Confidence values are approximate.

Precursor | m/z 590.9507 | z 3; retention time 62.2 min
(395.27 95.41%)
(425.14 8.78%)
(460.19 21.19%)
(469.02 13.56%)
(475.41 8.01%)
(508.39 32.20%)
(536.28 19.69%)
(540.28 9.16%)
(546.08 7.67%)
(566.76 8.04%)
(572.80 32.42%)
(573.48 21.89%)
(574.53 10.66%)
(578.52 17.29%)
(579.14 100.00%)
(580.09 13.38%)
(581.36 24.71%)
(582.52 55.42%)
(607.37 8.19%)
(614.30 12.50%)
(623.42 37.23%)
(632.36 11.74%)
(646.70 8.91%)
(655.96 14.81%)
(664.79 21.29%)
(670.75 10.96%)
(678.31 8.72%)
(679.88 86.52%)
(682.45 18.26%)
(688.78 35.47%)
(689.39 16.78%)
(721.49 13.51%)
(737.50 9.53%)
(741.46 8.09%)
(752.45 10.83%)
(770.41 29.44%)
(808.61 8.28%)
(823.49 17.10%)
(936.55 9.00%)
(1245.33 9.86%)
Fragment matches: 395.27 y3 +YGR; 508.39 y4 +L; 682.45 y6 +SS; 607.37 y11++; 664.79 y12++ +D; 721.49 y13++ +L; 632.36 b12++; 688.78 b13++ +L; 770.41 b14++ +Y; 655.96 y12-H2O++; 540.28 b5-H2O; 536.28 b10-H2O++; 623.42 b12-H2O++; 679.88 b13-H2O++
Candidate peptides: {"ESLLDSDVTESSLYGR": "strong, 90%"}
Elemental formula: C74H119N19O31
Calculated monoisotopic mass: 1769.8319 Da
Error: -0.9 ppm
Explained intensity: 48%
Cleavages seen: 7 of 15
Stretches of unproven order: E1-L3, S6-E10, G15-R16

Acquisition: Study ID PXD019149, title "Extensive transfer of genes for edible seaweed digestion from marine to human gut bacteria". The sample was prepared from Bacteroides thetaiotaomicron. Protease used: trypsin. Instrument: LTQ Orbitrap Classic (fragmentation by CID). Fragment masses are of low resolution, good to about 0.5 m/z.